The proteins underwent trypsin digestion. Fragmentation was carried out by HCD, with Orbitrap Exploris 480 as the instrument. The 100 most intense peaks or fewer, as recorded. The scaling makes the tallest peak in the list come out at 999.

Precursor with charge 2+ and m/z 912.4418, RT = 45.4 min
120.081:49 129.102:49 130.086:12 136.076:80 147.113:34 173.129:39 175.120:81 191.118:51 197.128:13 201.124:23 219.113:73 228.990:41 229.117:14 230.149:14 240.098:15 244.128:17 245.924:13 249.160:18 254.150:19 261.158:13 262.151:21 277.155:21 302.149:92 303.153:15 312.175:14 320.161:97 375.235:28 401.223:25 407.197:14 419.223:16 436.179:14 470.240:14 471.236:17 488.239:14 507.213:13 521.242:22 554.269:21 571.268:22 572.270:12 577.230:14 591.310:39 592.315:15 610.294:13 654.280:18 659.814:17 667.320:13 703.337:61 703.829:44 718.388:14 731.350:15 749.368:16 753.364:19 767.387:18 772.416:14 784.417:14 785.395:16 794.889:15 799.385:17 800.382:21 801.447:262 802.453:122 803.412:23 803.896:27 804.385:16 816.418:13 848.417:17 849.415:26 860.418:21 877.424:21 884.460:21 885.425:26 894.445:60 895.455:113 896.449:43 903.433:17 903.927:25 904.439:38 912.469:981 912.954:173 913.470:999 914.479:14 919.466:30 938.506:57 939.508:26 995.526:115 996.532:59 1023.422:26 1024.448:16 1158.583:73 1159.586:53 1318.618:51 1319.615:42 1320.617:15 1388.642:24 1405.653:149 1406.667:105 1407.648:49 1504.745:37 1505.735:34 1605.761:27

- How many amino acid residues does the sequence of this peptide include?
  16 residues in total.

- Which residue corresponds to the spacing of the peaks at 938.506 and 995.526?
  Observed difference: 57.020. Matching residue: glycine (G). Residue mass: 57.021.

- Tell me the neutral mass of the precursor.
  In daltons, 1822.869, from (m/z − 1.00728) × 2.

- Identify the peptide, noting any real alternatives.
  AFTVSC(+57.02)YGHPLSELSR
Reliability: almost certain

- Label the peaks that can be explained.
  y7 (801.447), y12 (1405.653), y7 isotope (802.453), y9 (995.526), y12 isotope (1406.667), b3 (320.161), b3-H2O (302.149), y1 (175.120), Y immonium (136.076), b2 (219.113), y10 (1158.583), y12++ (703.337), y9 isotope (996.532), y8 (938.506), y10 isotope (1159.586), a2 (191.118), y11 (1318.618), F immonium (120.081), y11 isotope (1319.615), y5 (591.310), internal TV-CO (173.129), y3 (375.235), y14 (1605.761), y8 isotope (939.508), b4-H2O (401.223), p-NH3++ (903.927), internal TV (201.124), y2 (262.151), y11++ (659.814), p-H2O++ (903.433), b3-H2O isotope (303.153), y5 isotope (592.315), y11 2nd isotope (1320.617), y7-NH3 (784.417)